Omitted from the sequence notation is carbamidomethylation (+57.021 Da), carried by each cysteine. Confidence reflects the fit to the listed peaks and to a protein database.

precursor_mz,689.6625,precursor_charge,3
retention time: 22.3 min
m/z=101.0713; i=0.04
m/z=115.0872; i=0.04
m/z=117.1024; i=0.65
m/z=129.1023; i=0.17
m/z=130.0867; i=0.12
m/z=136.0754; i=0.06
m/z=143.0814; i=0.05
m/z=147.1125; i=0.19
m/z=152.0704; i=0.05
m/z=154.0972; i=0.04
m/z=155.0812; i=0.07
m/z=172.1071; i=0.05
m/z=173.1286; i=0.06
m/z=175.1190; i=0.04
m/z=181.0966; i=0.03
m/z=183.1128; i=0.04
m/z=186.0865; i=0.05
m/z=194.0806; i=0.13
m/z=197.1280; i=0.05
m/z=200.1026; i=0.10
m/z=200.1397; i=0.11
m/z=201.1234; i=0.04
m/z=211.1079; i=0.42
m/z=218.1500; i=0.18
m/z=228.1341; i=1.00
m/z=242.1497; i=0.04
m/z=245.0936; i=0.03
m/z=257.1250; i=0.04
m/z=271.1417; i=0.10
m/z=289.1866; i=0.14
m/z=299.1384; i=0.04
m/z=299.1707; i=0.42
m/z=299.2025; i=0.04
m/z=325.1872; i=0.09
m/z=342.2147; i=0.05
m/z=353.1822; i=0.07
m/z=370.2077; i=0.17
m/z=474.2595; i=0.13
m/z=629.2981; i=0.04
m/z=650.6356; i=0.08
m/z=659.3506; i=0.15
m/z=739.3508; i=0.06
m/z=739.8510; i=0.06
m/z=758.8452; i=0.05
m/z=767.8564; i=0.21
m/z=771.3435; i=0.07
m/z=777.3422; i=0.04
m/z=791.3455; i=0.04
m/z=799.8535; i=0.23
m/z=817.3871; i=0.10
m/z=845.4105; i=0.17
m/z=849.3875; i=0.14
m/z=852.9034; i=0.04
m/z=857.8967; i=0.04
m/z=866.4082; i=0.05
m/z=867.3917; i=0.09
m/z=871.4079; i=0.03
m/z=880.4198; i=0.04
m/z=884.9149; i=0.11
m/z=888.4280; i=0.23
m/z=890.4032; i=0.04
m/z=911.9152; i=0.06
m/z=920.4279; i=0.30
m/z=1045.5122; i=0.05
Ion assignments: y(1) +K = 147.1125 | y(2) +A = 218.1500 | y(3) +A = 289.1866 | y(5) +GQ = 474.2595 | y(7) +GQ = 659.3506 | y(9) +GE = 845.4105 | y(11) +SL = 1045.5122 | y(15)²⁺ = 771.3435 | y(16)²⁺ +G = 799.8535 | y(17)²⁺ +V = 849.3875 | y(18)²⁺ +A = 884.9149 | y(19)²⁺ +A = 920.4279 | b(2) +VQ = 228.1341 | b(3) +A = 299.1707 | b(4) +A = 370.2077 | y(1)-H2O = 129.1023 | y(1)-NH3 = 130.0867 | y(2)-NH3 = 201.1234 | y(15)-CH4SO²⁺ = 739.3508 | y(16)-CH4SO²⁺ = 767.8564 | y(16)-NH3²⁺ = 791.3455 | y(17)-CH4SO²⁺ = 817.3871 | y(19)-CH4SO²⁺ = 888.4280 | y(19)-NH3²⁺ = 911.9152 | b(2)-NH3 = 211.1079 | b(4)-NH3 = 353.1822 | a(2) = 200.1397 | a(4) = 342.2147 | int AA-CO = 115.0872 | int AA = 143.0814 | int GP = 155.0812 | int QA-CO = 172.1071 | int GQ = 186.0865 | int QA = 200.1026 | int AAV = 242.1497 | int PM(+15.99) = 245.0936 | int GQA = 257.1250 | int QAA = 271.1417 | int AVGP = 325.1872 | Imm-Q = 101.0713 | y(15)-CH4SO²⁺ isotope = 739.8510
Best hit: VQAAVGPM(+15.99)TESLGEGQGQAAK with a sodium ion in place of a proton (+21.982 Da) (unlocalised)
Confidence: very likely, 85%
Runners-up: VQAAVGP(+15.99)MTESLGEGQGQAAK and a sodium ion in place of a proton (+21.982 Da), position not fixed by the fragments, long shot, 5%
Too few site-determining ions to place the modification firmly.
From protein: Apolipoprotein A-II (apoa2, A0A1S3N7Q2)
Protein positions: 51-71
Species: Salmo salar

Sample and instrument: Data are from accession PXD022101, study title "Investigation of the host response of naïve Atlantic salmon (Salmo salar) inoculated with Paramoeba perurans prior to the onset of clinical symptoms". The sample was sourced from Salmo salar. The protease used was trypsin. How were the spectra acquired? On Q Exactive, using HCD.